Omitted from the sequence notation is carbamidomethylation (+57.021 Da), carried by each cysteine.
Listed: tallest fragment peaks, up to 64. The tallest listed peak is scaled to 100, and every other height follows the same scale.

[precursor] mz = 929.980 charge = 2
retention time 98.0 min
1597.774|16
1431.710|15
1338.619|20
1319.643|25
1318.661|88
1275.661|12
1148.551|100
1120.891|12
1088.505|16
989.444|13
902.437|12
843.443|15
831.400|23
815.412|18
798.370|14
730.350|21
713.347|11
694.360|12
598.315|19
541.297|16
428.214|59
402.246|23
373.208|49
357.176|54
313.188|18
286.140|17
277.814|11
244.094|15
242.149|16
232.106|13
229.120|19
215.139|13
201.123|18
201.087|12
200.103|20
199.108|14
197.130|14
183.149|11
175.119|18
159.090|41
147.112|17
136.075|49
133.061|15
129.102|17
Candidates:
#1 DIQALGIGCFGPIDLNR, firm, 99%
Modifications: only the fixed ones; Elemental formula: C81H131N23O25S; Theoretical neutral mass: 1857.9407 Da; Share of listed intensity explained: 46%; Backbone bonds with an ion: 8 of 16; Order taken from the database: D1-I2, G8-D14, L15-N16
Annotated peaks: y1 = 175.119, y3 = 402.246, y10 = 1148.551, y12 = 1318.661, b2 = 229.120, b3 = 357.176, b4 = 428.214, b5 = 541.297, b6 = 598.315, a2 = 201.123, QA internal = 200.103, IQ internal = 242.149, IQA internal = 313.188

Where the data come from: The digesting enzyme was trypsin. Mass spectrometer: Q Exactive HF.